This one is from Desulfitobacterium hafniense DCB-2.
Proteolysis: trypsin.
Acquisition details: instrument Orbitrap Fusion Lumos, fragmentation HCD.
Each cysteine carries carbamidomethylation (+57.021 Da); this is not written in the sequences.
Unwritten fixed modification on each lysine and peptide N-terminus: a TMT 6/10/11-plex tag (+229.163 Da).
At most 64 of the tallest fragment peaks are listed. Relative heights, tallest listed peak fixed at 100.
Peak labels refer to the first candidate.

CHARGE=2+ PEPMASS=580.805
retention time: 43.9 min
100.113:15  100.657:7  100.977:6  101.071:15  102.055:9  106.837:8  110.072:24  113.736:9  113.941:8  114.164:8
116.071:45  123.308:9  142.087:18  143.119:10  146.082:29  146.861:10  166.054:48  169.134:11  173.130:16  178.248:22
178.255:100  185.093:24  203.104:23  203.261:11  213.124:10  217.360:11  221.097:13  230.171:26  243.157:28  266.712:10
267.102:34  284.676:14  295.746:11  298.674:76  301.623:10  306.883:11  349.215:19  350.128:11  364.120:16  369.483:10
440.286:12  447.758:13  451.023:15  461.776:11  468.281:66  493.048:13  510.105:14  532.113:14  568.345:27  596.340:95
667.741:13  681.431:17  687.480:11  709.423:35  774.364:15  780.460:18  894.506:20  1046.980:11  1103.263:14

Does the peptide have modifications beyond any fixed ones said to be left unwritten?
Yes. To be listed: oxidation on M8.

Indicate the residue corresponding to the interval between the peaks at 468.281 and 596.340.
A gap of 128.059 fits glutamine (Q), residue mass 128.059.

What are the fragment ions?
166.054 is y1; 267.102 is y2; 468.281 is b2; 596.340 is b3; 709.423 is b4; 780.460 is b5; 894.506 is b6; 447.758 is b6(2+); 102.055 is y1-64; 203.104 is y2-64; 364.120 is y3-17; 440.286 is a2; 568.345 is a3; 681.431 is a4; 101.071 is Q immonium; 110.072 is H immonium; 230.171 is intact tag

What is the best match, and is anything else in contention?
  THQIANTM[Oxidation], probability 99%